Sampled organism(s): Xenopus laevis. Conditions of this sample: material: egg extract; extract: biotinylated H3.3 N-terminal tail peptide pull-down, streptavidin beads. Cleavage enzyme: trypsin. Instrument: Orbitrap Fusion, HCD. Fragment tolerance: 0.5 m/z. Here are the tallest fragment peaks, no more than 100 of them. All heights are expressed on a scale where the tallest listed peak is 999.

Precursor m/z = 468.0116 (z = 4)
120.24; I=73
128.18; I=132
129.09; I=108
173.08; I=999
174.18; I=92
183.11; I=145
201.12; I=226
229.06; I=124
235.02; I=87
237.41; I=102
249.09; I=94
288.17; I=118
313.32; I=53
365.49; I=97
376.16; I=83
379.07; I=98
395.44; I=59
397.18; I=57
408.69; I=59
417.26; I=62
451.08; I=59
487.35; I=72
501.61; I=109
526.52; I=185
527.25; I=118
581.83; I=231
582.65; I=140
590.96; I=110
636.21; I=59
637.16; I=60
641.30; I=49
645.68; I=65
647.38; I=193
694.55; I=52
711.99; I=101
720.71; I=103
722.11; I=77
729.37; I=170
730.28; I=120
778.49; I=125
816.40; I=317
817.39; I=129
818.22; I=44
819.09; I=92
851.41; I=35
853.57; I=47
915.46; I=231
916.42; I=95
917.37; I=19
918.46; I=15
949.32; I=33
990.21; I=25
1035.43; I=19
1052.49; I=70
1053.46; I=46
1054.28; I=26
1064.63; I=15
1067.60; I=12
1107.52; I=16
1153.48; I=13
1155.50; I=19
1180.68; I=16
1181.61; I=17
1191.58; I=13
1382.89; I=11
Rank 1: SILDFLQHVSPSKEIR 99%
Molecular formula: C84H137N23O25
Theoretical neutral mass: 1868.0156 Da
Precursor mass error: +0.9 ppm
Backbone bonds with an ion: 11 of 15
Measured neutral mass: 1868.017 Da
Order taken from the database: S1-I2, P11-K13, I15-R16
What each peak is: 173.08 is a2+; 183.11 is b2-H2O+; 201.12 is b2+; 288.17 is y2+; 365.49 is y6++; 408.69 is y7++; 417.26 is y3+; 581.83 is y10-H2O++; 590.96 is y10++; 647.38 is y11++; 711.99 is y12-H2O++; 720.71 is y12++; 729.37 is y6+; 778.49 is y13++; 816.40 is y7+; 915.46 is y8+; 916.42 is y8+ iso1; 1052.49 is y9+; 1180.68 is y10+